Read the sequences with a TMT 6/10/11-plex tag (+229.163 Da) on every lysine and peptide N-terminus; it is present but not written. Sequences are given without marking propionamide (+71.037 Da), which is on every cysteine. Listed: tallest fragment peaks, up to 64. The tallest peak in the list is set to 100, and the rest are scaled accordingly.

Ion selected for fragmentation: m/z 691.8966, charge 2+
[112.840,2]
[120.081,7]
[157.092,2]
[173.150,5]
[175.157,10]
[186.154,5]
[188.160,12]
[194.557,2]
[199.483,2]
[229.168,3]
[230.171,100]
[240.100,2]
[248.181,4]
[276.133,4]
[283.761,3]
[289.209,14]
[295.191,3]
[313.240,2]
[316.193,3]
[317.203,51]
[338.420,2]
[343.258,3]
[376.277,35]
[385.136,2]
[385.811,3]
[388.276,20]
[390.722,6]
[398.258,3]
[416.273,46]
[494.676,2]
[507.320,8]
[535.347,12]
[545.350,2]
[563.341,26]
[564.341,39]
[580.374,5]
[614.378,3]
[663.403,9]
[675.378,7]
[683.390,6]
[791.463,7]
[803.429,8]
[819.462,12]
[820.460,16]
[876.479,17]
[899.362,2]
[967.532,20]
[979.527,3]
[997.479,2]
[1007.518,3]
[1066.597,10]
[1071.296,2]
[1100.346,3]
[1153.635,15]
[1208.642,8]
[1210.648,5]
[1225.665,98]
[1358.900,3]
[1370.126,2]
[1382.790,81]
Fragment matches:
m/z 376.28: y1+ +K
m/z 507.32: y2+ +M
m/z 564.34: y3+ +G
m/z 820.46: y5+ +QQ
m/z 967.53: y6+ +F
m/z 1066.60: y7+ +V
m/z 317.20: b1+ +S
m/z 416.27: b2+ +V
m/z 563.34: b3+ +F
m/z 819.46: b5+ +QQ
m/z 876.48: b6+ +G
m/z 1007.52: b7+ +M
m/z 675.38: y4-NH3+
m/z 803.43: y5-NH3+
m/z 398.26: b2-H2O+
m/z 289.21: a1+
m/z 388.28: a2+
m/z 535.35: a3+
m/z 791.46: a5+
m/z 979.53: a7+
m/z 683.39: prec-NH3++
m/z 1382.79: prec+
m/z 276.13: internal-FQ
m/z 120.08: imm(F)
m/z 230.17: cleaved tag
Proposed sequence: SVFQQGMK
Estimated probability: 0.99
Monoisotopic mass: 1381.7794 Da | Intensity explained: 70% | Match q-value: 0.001 | Precursor neutral mass: 1381.779 Da | Specificity: one end was not made by the enzyme | Residues whose order the peaks leave open: none

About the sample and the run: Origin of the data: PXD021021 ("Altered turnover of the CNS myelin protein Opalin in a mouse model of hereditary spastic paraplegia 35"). The sample originates from Mus musculus. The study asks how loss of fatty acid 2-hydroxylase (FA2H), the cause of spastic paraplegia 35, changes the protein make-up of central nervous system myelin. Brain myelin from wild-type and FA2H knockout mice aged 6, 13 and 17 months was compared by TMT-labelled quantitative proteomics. Recorded for this sample: material: brain myelin; mixed conditions: wild type and FA2H knockout at 6, 13 and 17 months. Digestion was done with trypsin. Run on LTQ Orbitrap Velos. Processing: isotope clusters collapsed and converted to charge 1; other peaks left as measured.